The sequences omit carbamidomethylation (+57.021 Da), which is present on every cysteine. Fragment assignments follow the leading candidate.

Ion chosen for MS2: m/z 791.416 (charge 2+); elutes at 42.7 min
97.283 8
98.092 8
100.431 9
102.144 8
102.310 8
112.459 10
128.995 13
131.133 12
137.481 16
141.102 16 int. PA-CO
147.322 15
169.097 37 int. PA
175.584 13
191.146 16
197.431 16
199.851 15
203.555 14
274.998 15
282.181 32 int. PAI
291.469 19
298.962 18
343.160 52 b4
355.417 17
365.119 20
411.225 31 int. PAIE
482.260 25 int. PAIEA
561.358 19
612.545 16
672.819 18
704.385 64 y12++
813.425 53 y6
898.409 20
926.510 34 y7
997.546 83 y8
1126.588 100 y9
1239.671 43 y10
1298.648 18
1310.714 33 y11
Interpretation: SSPAIEAIFEAYRK (very high, 99%)
Modifications: none
Theoretical neutral mass: 1580.8199 Da
Bond coverage: 7 of 13

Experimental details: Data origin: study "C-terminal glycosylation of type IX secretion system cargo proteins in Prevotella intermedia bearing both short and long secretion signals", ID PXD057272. In terms of species, the sample is from Prevotella intermedia ATCC 25611 = DSM 20706. Sample conditions: strain: ATCC 25611; medium: brain-heart infusion and tryptic soy broth with hemin, vitamin K and cysteine; time: 24 h growth. Digest: trypsin. The mass spectrometer used for acquisition was Orbitrap Fusion Lumos.